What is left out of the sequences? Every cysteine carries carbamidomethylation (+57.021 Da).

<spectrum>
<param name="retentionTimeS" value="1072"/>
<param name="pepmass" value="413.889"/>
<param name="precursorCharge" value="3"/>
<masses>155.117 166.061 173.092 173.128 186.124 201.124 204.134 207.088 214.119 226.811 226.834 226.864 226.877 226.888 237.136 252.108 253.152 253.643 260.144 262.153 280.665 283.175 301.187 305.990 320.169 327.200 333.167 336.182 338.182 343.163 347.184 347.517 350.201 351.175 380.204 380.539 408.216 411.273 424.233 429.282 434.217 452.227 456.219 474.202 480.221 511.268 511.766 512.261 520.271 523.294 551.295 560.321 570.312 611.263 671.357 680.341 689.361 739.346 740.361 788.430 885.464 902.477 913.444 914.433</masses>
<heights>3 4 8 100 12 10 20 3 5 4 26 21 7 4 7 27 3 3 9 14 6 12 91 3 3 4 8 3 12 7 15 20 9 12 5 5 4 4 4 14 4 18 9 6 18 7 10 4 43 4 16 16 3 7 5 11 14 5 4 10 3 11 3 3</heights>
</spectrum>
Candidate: TVHNVEMKPGK, 0.99
Elemental formula: C53H90N16O16S | Theoretical neutral mass: 1238.6441 Da | Explained intensity: 76% | Cleavages seen: 9 of 10 | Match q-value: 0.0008 | Measured neutral mass: 1238.645 Da | Specificity: one end was not made by the enzyme | Order not fixed by the main ion series: G10-K11
Fragment annotation: 173.128 = a2; 186.124 = y2-H2O; 201.124 = b2; 204.134 = y2; 214.119 = int(NV); 237.136 = int(VH); 252.108 = int(HN); 260.144 = int(MK); 280.665 = y5^2; 283.175 = y3-H2O; 301.187 = y3; 320.169 = b3-H2O; 336.182 = y6-H2O^2; 338.182 = b3; 343.163 = int(NVE); 347.184 = y9^3; 347.517 = y9^3 iso1; 351.175 = int(VHN); 380.204 = y10^3; 380.539 = y10^3 iso1; 408.216 = precursor-NH3^3; 411.273 = y4-H2O; 424.233 = a4; 429.282 = y4; 434.217 = b4-H2O; 452.227 = b4; 474.202 = int(NVEM); 480.221 = int(HNVE); 511.268 = y9-H2O^2; 520.271 = y9^2; 551.295 = b5; 560.321 = y5; 671.357 = y6-H2O; 680.341 = b6; 689.361 = y6; 788.430 = y7; 902.477 = y8

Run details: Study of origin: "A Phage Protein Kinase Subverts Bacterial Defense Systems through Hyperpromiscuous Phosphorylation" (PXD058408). Sample: Escherichia coli. The sample: material: cells. Protease used: trypsin. Fragmented by HCD.